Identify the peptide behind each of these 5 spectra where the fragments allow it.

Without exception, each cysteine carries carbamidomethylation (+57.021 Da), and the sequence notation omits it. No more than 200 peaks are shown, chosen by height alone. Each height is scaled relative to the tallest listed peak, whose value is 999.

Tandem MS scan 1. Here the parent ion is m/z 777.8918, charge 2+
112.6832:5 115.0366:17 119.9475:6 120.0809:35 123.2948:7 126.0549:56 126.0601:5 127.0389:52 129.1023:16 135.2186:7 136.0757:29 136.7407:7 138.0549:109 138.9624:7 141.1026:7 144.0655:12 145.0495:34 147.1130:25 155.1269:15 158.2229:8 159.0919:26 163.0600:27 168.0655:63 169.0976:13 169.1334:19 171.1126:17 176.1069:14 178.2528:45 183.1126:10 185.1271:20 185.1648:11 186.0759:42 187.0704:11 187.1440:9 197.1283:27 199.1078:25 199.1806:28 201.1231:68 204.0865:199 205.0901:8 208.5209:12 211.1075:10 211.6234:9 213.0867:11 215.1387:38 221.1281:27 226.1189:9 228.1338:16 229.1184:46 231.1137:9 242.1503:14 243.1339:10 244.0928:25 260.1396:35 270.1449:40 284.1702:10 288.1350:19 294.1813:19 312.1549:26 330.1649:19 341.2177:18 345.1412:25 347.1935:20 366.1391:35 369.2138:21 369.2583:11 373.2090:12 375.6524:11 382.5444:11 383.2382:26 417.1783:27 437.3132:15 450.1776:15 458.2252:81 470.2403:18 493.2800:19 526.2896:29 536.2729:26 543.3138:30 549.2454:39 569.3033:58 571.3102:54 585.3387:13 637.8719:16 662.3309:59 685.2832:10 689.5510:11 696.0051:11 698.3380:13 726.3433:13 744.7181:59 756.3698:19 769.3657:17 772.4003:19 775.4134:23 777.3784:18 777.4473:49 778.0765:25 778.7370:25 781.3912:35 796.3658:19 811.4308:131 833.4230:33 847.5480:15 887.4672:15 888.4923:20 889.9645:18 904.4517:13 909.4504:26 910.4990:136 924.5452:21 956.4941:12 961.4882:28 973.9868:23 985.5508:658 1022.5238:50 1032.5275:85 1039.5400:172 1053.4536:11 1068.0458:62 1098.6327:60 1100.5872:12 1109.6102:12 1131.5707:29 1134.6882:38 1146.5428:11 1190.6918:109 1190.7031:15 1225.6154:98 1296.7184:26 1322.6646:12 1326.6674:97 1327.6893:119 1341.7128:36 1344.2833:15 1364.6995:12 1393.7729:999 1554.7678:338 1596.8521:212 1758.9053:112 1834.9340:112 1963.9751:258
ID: EVTWEVLEGEVEK[Label:13C(6)15N(2)]
Confidence: confident, 99%
Also possible: nothing close
Modifications: a heavy SILAC label on K13; Explained intensity: 15%; Bond coverage: 10 of 12; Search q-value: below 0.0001; Protein match: Lupus La protein (SSB, P05455); Precursor neutral mass: 1553.769 Da; Residues the ladder does not order: E1-V2, G9-E10
Identified fragments: 155.1269 -> y1 | 159.0919 -> immonium W | 201.1231 -> a2 | 211.1075 -> b2-18 | 229.1184 -> b2 | 284.1702 -> y2 | 312.1549 -> b3-18 | 330.1649 -> b3 | 383.2382 -> y3 | 569.3033 -> y5 | 698.3380 -> y6 | 726.3433 -> b6-18 | 811.4308 -> y7 | 910.4990 -> y8 | 1022.5238 -> y9-17 | 1039.5400 -> y9 | 1225.6154 -> y10 | 1326.6674 -> y11

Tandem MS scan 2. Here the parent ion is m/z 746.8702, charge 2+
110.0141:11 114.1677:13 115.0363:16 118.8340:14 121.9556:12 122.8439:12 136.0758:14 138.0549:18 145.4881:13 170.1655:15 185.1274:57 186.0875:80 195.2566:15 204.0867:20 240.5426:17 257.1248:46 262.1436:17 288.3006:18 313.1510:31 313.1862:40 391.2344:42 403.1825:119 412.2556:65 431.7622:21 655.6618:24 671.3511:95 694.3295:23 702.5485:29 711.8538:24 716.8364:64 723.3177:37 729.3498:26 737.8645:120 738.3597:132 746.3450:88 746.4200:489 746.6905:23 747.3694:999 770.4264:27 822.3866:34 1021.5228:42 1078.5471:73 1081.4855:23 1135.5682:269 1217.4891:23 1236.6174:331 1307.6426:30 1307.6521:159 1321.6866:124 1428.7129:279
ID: ANATGGGGHVQMVQR[Label:13C(6)15N(4)]
Confidence: confident, 99%
Also possible: nothing close
Modifications: a heavy SILAC label on R15; Explained intensity: 41%; Bond coverage: 10 of 14; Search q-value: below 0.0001; Protein match: Polyunsaturated fatty acid 5-lipoxygenase (ALOX5, P09917); Precursor neutral mass: 1491.726 Da; Residues the ladder does not order: A1-N2, G7-H9, Q11-M12
Identified fragments: 185.1274 -> y1 | 186.0875 -> b2 | 257.1248 -> b3 | 313.1862 -> y2 | 403.1825 -> b10-17^2 | 412.2556 -> y3 | 671.3511 -> y5 | 723.3177 -> b9 | 737.8645 -> p-18^2 | 738.3597 -> p-17^2 | 770.4264 -> y6 | 822.3866 -> b10 | 1021.5228 -> y9 | 1078.5471 -> y10 | 1081.4855 -> b12 | 1135.5682 -> y11 | 1236.6174 -> y12 | 1307.6521 -> y13

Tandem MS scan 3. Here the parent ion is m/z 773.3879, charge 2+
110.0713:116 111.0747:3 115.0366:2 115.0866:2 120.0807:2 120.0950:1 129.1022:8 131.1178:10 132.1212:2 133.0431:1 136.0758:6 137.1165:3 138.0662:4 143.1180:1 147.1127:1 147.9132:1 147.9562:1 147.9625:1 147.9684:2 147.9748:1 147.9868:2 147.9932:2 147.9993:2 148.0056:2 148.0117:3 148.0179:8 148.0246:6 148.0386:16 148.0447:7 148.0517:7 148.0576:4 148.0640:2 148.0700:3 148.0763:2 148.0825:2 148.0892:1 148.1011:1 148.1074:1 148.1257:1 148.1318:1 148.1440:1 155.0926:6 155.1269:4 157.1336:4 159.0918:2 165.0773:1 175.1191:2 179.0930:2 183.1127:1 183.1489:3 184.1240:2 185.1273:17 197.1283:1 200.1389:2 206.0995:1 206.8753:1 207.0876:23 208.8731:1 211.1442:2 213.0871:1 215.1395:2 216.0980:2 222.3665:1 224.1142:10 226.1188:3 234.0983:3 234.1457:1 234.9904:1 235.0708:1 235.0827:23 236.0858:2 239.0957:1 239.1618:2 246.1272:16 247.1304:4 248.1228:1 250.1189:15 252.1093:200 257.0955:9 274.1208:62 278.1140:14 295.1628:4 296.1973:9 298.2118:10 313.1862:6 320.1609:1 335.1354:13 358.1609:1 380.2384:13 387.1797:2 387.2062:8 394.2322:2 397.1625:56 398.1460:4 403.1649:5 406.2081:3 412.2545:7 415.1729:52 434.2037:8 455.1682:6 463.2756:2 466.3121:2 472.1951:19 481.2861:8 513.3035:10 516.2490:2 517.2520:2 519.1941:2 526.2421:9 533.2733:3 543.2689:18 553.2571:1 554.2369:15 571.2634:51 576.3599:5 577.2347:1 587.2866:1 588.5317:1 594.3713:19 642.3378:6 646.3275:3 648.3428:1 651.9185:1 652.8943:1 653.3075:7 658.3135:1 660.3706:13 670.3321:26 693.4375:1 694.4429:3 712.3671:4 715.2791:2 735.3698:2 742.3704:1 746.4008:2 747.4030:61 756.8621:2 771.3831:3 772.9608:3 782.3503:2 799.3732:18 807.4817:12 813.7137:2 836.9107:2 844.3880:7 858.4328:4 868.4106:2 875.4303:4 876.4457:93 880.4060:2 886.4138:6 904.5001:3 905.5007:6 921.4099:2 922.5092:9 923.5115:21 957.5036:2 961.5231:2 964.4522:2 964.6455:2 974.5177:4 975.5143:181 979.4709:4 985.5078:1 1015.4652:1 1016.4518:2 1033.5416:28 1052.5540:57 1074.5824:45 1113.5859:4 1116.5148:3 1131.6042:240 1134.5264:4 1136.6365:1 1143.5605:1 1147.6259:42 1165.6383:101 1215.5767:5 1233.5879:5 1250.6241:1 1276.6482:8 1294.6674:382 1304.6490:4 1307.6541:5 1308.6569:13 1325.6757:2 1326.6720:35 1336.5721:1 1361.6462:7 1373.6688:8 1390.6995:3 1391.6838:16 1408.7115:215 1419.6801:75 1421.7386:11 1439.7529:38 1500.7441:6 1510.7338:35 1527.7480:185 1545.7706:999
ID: HNYGVVESFTVQR[Label:13C(6)15N(4)]
Confidence: confident, 99%
Also possible: nothing close
Modifications: a heavy SILAC label on R13; Explained intensity: 72%; Bond coverage: 12 of 12; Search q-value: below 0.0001; Protein match: HLA class II histocompatibility antigen, DRB1 beta chain (HLA-DRB1, P01911); Precursor neutral mass: 1544.761 Da; Residues the ladder does not order: none
Identified fragments: 110.0713 -> immonium H | 111.0747 -> immonium H isotope | 120.0807 -> immonium F | 136.0758 -> immonium Y | 185.1273 -> y1 | 224.1142 -> a2 | 234.0983 -> b2-18 | 235.0827 -> b2-17 | 236.0858 -> b2-17 isotope | 250.1189 -> internal NY-28 | 252.1093 -> b2 | 278.1140 -> internal NY | 313.1862 -> y2 | 320.1609 -> internal YGV | 335.1354 -> internal NYG | 387.1797 -> a3 | 397.1625 -> b3-18 | 398.1460 -> b3-17 | 412.2545 -> y3 | 415.1729 -> b3 | 434.2037 -> internal NYGV | 455.1682 -> b4-17 | 472.1951 -> b4 | 513.3035 -> y4 | 543.2689 -> a5 | 553.2571 -> b5-18 | 554.2369 -> b5-17 | 571.2634 -> b5 | 642.3378 -> a6 | 653.3075 -> b6-17 | 660.3706 -> y5 | 670.3321 -> b6 | 747.4030 -> y6 | 771.3831 -> a7 | 782.3503 -> b7-17 | 799.3732 -> b7 | 858.4328 -> y7-18 | 876.4457 -> y7 | 886.4138 -> b8 | 957.5036 -> y8-18 | 975.5143 -> y8 | 1015.4652 -> b9-18 | 1016.4518 -> b9-17 | 1074.5824 -> y9 | 1113.5859 -> y10-18 | 1116.5148 -> b10-18 | 1131.6042 -> y10 | 1134.5264 -> b10 | 1215.5767 -> b11-18 | 1233.5879 -> b11 | 1276.6482 -> y11-18 | 1294.6674 -> y11 | 1361.6462 -> b12 | 1390.6995 -> y12-18 | 1391.6838 -> y12-17 | 1408.7115 -> y12 | 1545.7706 -> p

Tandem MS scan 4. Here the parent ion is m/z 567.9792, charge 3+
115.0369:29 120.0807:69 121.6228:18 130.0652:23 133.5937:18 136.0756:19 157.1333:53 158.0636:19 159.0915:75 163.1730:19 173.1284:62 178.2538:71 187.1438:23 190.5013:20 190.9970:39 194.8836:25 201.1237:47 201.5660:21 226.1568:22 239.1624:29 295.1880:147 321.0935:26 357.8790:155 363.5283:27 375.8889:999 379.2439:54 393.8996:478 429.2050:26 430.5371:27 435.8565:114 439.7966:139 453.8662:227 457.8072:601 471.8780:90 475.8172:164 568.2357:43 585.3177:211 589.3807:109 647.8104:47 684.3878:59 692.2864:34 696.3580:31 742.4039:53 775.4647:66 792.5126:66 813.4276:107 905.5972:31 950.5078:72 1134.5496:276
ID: K[Label:13C(6)15N(2)]LEPIWNEVGLEMK[Label:13C(6)15N(2)]
Confidence: leaning, 80%
Also possible: nothing close
Precursor neutral mass: 1700.916 Da
Identified fragments: 159.0915 -> immonium W | 379.2439 -> b3 | 585.3177 -> y5 | 589.3807 -> b5 | 684.3878 -> y6 | 775.4647 -> b6 | 813.4276 -> y7

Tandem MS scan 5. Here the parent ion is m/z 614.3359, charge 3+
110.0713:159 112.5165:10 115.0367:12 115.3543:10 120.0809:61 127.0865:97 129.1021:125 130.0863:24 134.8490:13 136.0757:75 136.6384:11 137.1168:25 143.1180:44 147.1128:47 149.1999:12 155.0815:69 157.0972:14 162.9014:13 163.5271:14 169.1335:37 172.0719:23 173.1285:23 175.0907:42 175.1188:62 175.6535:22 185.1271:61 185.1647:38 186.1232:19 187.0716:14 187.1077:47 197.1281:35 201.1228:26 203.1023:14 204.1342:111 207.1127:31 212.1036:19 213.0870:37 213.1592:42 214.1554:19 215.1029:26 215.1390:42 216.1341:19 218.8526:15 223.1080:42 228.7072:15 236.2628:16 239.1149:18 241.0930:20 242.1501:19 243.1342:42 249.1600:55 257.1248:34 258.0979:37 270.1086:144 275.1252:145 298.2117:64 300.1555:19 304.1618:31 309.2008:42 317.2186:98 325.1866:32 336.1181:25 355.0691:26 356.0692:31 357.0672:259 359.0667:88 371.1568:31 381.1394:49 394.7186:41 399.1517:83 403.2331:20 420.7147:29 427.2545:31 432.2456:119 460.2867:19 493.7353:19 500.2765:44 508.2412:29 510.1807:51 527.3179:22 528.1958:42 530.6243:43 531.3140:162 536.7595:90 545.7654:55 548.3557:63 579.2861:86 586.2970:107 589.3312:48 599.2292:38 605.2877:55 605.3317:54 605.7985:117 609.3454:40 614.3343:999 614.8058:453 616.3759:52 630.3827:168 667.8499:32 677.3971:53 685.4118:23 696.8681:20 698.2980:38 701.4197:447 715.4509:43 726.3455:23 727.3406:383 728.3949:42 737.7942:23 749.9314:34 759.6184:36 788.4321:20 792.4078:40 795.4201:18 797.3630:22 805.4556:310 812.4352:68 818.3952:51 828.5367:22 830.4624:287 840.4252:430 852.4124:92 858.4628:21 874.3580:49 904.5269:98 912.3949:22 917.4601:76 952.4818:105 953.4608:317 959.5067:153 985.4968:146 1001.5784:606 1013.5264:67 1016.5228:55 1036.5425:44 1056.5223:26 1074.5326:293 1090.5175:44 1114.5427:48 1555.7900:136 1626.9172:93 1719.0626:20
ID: R[Label:13C(6)15N(4)]PNYGEIPVQEHLLR[Label:13C(6)15N(4)]
Confidence: confident, 99%
Also possible: nothing close
Modifications: a heavy SILAC label on R1 and a heavy SILAC label on R15; Explained intensity: 32%; Bond coverage: 8 of 14; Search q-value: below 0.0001; Protein match: Cytospin-A (SPECC1L, Q69YQ0); Precursor neutral mass: 1839.986 Da; Residues the ladder does not order: R1-E6, H12-L13
Identified fragments: 110.0713 -> immonium H | 136.0757 -> immonium Y | 185.1271 -> y1 | 298.2117 -> y2 | 300.1555 -> internal GEI | 325.1866 -> internal PVQ | 394.7186 -> y6-17^2 | 403.2331 -> y6^2 | 420.7147 -> b7^2 | 548.3557 -> y4 | 614.3343 -> p^3 | 677.3971 -> y5 | 727.3406 -> b6 | 788.4321 -> y6-17 | 805.4556 -> y6 | 812.4352 -> a7 | 840.4252 -> b7 | 904.5269 -> y7 | 1001.5784 -> y8 | 1036.5425 -> b9

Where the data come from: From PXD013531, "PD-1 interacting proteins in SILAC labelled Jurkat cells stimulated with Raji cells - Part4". The sample originates from Homo sapiens. Jurkat-PD-1-OST cells mixed with SILAC heavy (Lys8/Arg10) Raji cells plus SEE, lysed in n-dodecyl-β-maltoside, Strep-Tactin affinity purification, trypsin digestion; Orbitrap Fusion Lumos HCD data-dependent acquisition. The digestion used trypsin. Instrument: Orbitrap Fusion Lumos. These are deconvoluted peaks, so an ion of higher charge, the precursor included, can appear at its 1+ m/z.